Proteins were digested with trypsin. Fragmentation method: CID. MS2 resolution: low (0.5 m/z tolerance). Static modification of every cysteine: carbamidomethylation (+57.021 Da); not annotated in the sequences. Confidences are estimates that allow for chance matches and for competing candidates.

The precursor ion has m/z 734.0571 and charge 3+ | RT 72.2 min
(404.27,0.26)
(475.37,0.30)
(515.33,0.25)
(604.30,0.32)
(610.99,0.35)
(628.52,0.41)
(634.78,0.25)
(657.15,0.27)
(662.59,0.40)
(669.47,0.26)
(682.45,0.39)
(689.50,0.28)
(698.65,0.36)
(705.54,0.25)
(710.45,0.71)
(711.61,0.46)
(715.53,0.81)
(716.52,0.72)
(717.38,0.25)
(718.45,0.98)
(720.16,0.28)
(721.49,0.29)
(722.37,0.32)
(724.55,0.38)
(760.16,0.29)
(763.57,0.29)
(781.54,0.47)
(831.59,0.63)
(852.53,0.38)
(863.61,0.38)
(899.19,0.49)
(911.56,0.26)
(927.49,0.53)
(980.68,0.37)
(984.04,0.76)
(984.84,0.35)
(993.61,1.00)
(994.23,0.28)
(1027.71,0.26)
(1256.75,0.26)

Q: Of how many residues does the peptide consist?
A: 21 residues.

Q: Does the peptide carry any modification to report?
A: Yes. To be listed: oxidation on M11.

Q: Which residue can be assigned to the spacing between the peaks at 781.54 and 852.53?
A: The peaks are 70.99 apart, matching alanine (A) with residue mass 71.04.

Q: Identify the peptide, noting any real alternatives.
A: LTPEQIVAGAM(+15.99)ELLNEAGISK [very high, 99%]

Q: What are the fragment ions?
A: 993.61 y19(2+), 718.45 y7, 984.04 b19(2+), 710.45 y14(2+), 831.59 y8, 927.49 b18(2+), 899.19 b17(2+), 781.54 b7, 682.45 b6, 852.53 b8, 863.61 b16(2+), 980.68 b10, 610.99 y11(2+), 604.30 y6, 475.37 y5, 763.57 b7-18, 760.16 y15(2+), 1256.75 b12, 404.27 y4, 1027.71 b20(2+)

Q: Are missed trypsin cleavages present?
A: None were missed.

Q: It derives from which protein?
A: Iron uptake system component EfeM (efeM, P39596), residues 267 to 287.

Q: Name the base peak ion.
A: m/z 993.61, ion y19(2+), the last 19 residues (PEQIVAGAMELLNEAGISK), charge 2+.

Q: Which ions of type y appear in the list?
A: y4, y5, y6, y7, y8, y11, y14, y15 and y19.